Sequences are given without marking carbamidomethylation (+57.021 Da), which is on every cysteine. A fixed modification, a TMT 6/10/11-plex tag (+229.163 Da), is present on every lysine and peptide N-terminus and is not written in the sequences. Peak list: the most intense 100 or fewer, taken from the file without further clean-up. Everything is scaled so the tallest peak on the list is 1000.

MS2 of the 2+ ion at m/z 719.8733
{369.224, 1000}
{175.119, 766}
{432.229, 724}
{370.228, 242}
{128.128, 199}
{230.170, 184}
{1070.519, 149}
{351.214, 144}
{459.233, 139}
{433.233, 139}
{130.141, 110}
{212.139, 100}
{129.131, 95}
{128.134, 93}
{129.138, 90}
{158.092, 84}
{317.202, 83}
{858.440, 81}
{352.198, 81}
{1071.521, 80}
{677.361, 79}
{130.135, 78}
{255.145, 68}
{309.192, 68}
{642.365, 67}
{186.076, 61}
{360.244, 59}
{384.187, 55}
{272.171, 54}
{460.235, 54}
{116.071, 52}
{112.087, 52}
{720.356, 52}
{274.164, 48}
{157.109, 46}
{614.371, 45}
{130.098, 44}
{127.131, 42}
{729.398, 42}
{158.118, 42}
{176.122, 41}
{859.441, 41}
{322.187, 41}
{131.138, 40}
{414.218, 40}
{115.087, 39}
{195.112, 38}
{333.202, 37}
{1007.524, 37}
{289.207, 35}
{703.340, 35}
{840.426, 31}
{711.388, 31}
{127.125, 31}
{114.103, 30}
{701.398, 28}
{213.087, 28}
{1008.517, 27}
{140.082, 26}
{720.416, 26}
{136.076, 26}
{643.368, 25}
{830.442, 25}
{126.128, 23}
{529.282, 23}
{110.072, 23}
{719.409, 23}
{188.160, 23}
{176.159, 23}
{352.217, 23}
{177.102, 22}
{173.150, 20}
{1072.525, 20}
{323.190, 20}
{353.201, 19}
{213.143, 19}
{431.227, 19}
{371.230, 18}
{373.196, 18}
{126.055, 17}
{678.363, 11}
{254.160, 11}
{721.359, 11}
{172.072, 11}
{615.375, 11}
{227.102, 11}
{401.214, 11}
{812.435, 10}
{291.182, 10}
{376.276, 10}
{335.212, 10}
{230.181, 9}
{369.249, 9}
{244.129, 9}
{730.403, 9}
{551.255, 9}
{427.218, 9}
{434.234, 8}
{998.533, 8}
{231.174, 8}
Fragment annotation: 175.119 y1 +R, 272.171 y2 +P, 369.224 y3 +P, 1007.524 y9, 317.202 b1 +S, 432.229 b2 +D, 529.282 b3 +P, 642.365 b4 +L, 729.398 b5 +S, 858.440 b6 +E, 1070.519 b8 +PD, 157.109 y1-H2O, 158.092 y1-NH3, 254.160 y2-H2O, 255.145 y2-NH3, 351.214 y3-H2O, 352.198 y3-NH3, 414.218 b2-H2O, 711.388 b5-H2O, 840.426 b6-H2O, 289.207 a1, 614.371 a4, 701.398 a5, 830.442 a6, 195.112 int PP, 213.087 int DP, 227.102 int EP, 427.218 int PLSE, 112.087 imm(R-NH3), 230.170 intact tag, 126.128 reporter ion, 127.125 reporter ion, 127.131 reporter ion, 128.128 reporter ion, 128.134 reporter ion, 129.131 reporter ion, 129.138 reporter ion, 130.135 reporter ion, 130.141 reporter ion, 131.138 reporter ion, 176.122 y1 isotope, 231.174 intact tag isotope, 352.217 y3-H2O isotope, 353.201 y3-NH3 isotope, 370.228 y3 isotope, 371.230 y3 2nd isotope, 433.233 b2 isotope, 434.234 b2 2nd isotope, 615.375 a4 isotope, 643.368 b4 isotope, 730.403 b5 isotope, 859.441 b6 isotope, 1071.521 b8 isotope, 1072.525 b8 2nd isotope
Peptide: SDPLSEPDPPR
Confidence: near certain
Chemical formula: C59[13C]4H100N15[15N]O22
Theoretical neutral mass: 1437.7303 Da
Source protein: Titin (Ttn, A2ASS6)
Cleavage: one end was not made by the enzyme

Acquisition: Sample source (organism): Mus musculus. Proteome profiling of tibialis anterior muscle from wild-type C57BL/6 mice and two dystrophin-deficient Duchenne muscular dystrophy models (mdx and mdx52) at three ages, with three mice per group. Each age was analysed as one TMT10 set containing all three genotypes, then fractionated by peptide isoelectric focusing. Experimental condition: strain: C57BL/6 background; material: tibialis anterior muscle; health: mixed: healthy and Duchenne muscular dystrophy models; time: 16 weeks of age; multiplexed genotypes: wild type, mdx, mdx52 (3 mice each); fraction: IEF fraction 10. The protease here was trypsin. Instrument: Q Exactive; fragmentation: HCD.